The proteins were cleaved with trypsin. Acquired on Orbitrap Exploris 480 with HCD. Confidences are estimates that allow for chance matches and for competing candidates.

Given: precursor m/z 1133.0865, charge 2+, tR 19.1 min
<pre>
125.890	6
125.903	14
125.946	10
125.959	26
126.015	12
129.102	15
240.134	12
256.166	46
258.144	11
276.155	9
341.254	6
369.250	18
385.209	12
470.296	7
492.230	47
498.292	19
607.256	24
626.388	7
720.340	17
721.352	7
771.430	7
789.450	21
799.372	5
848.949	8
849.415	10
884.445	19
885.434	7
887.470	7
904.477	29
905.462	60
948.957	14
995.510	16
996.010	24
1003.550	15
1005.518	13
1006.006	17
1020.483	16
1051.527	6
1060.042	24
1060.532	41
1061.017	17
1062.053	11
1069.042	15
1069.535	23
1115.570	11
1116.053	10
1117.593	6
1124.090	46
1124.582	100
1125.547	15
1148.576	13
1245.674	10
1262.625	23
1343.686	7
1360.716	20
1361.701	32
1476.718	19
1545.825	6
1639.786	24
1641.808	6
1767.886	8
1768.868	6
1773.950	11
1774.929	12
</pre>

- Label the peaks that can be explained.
  y2 (276.155); y4 (492.230); y5 (607.256); y6 (720.340); y8 (905.462); y9 (1020.483); y10 (1148.576); y11 (1262.625); y12 (1361.701); y13 (1476.718); y14 (1639.786); y15 (1767.886); y15 2+ (884.445); y16 2+ (948.957); y17 2+ (1005.518); y18 2+ (1062.053); b3 (256.166); b4 (369.250); b5 (498.292); b6 (626.388); b7 (789.450); b8 (904.477); b9 (1003.550); b10 (1117.593); b11 (1245.674); b12 (1360.716); b14 (1545.825); b16 (1773.950); b16 2+ (887.470); b18 2+ (995.510); b19 2+ (1060.042); y1-H2O (129.102); y2-H2O (258.144); b7-H2O (771.430); b12-NH3 (1343.686); b19-NH3 2+ (1051.527); a4 (341.254); a5 (470.296); parent-H2O 2+ (1124.090); parent-NH3 2+ (1124.582); b18 2+ isotope (996.010)

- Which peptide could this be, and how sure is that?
  AALLEKYDVNKDGKLDSEEK (99%)

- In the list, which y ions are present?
  y2, y4, y5, y6, y8, y9, y10, y11, y12, y13, y14, y15, y16, y17 and y18.

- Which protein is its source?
  Uncharacterized protein (CXT95_05930, A0A2N8IDS2), residues 33 to 52.

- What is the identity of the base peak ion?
  m/z 1124.582 is due to parent-NH3 2+, that is, the whole peptide after loss of ammonia.